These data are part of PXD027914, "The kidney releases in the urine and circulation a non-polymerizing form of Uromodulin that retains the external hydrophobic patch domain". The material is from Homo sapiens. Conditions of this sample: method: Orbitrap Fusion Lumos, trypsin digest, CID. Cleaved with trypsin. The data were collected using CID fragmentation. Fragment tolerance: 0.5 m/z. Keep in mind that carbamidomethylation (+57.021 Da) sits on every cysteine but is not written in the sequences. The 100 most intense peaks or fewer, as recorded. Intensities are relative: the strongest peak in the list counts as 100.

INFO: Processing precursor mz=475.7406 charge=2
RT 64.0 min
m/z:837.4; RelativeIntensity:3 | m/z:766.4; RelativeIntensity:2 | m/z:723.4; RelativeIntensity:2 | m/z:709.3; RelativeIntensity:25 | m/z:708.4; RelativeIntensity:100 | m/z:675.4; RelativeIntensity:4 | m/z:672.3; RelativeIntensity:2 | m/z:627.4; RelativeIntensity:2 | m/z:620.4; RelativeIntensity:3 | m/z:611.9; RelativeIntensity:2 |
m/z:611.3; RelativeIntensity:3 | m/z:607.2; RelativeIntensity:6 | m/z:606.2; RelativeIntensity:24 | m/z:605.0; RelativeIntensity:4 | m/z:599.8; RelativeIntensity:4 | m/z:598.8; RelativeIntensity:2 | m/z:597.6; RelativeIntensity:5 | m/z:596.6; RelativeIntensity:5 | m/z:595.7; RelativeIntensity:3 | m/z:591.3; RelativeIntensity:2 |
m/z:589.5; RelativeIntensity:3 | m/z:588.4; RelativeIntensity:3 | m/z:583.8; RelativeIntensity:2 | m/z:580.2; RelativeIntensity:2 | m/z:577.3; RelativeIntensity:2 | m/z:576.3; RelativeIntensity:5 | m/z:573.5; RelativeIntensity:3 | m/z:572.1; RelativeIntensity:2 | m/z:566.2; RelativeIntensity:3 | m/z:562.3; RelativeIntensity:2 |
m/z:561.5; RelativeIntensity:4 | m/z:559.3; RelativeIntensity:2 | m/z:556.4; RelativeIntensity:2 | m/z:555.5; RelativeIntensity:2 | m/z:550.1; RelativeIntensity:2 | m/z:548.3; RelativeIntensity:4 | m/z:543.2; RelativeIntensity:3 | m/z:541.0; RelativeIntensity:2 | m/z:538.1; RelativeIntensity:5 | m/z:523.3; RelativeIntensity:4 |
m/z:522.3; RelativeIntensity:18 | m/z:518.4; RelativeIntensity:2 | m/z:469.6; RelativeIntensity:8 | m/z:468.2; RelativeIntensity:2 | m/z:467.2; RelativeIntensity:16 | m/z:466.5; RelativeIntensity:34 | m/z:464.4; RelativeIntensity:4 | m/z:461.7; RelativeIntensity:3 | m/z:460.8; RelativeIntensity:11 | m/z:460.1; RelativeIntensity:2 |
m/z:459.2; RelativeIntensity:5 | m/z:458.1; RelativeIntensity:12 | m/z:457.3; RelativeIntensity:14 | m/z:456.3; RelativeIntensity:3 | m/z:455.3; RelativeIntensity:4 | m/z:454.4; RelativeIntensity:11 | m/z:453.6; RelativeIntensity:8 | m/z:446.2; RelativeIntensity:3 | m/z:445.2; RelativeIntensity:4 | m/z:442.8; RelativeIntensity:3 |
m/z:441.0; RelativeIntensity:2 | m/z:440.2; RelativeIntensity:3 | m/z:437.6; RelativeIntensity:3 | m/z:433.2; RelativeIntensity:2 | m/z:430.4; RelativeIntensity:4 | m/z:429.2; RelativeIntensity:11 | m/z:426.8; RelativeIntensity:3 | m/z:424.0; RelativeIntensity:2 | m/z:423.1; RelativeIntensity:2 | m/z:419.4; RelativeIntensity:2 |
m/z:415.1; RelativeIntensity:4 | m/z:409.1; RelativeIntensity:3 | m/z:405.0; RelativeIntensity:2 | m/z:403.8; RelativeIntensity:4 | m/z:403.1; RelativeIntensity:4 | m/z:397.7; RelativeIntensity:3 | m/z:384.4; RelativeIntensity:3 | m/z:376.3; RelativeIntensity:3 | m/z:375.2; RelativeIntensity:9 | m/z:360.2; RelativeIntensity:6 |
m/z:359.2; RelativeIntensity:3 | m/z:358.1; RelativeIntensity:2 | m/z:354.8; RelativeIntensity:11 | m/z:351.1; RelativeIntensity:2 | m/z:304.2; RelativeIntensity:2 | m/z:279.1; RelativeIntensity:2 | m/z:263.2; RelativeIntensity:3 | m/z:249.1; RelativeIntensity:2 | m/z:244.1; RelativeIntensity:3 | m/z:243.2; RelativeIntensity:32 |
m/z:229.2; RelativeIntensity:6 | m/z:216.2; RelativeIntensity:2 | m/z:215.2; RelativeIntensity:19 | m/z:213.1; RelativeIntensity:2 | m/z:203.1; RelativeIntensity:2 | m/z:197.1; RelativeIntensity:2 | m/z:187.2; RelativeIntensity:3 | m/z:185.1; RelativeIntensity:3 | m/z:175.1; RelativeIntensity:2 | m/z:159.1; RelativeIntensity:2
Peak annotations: 175.1: y1, 304.2: y2, 375.2: y3, 522.3: y4, 708.4: y5, 354.8: y5^2, 837.4: y6, 243.2: b2, 429.2: b3, 576.3: b4, 215.2: a2, 466.5: p-H2O^2, 159.1: W immonium, 376.3: y3+i, 430.4: b3+i, 523.3: y4+i, 577.3: b4+i, 709.3: y5+i
Peptide: LEWFAER
Posterior probability: 90%
Close rivals: LETM[+15.9949]ERR (10%)
Modified residues: none; Molecular formula: C45H63N11O12; Theoretical neutral mass: 949.4658 Da; Cleavages seen: 6 of 6; Precursor neutral mass: 949.467 Da; Specificity: one end was not made by the enzyme; Stretches of unproven order: none